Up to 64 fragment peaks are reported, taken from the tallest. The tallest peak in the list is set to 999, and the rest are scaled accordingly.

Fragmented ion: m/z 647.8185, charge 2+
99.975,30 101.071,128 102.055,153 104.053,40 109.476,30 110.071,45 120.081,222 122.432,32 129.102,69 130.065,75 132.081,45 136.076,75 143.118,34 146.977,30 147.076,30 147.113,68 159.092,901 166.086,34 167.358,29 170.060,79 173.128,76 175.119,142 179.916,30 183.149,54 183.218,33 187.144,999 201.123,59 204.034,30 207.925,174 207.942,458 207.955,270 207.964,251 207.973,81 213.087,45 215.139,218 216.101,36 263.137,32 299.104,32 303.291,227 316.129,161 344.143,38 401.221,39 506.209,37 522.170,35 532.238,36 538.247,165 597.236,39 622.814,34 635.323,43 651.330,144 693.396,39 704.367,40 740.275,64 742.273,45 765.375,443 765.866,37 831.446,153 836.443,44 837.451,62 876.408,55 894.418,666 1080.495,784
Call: TLWENLC[Methylthio]TIR
ID confidence: 0.99
Elemental formula: C56H91N15O16S2; Monoisotopic mass: 1293.6210 Da; Precursor error: +1.1 ppm; Intensity explained: 57%; Source protein: DNA-binding protein SATB2 (Satb2, Q8VI24); Location: 533-542; Protein's organism: Mus musculus; Precursor neutral mass: 1293.622 Da; Stretches of unproven order: T1-L2, C7-I9
Fragment assignments: 102.055 = immonium E; 159.092 = immonium W; 175.119 = y1; 187.144 = a2; 215.139 = b2; 316.129 = internal WE; 401.221 = b3; 532.238 = y8-NH3 2+; 538.247 = y4; 651.330 = y5; 765.375 = y6; 876.408 = y7-H2O; 894.418 = y7; 1080.495 = y8

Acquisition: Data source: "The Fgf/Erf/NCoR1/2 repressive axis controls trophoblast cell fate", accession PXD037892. organism=Mus musculus. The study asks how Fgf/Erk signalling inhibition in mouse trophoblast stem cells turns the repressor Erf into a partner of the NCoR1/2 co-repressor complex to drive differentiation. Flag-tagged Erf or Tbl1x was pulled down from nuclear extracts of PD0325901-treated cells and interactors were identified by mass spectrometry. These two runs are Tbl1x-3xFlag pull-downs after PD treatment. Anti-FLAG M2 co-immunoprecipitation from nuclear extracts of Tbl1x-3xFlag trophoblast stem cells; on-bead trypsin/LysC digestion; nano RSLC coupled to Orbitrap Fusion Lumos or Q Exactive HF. Sample conditions: strain: TSGFP trophoblast stem cell line; material: trophoblast stem cells; genotype: Tbl1x-3xFlag overexpression; treatment: PD0325901; dose: 3 µM; extract: anti-FLAG co-immunoprecipitation of nuclear extract, on-bead digest; method: Q Exactive HF. The protease here was trypsin. The spectra were recorded with HCD fragmentation.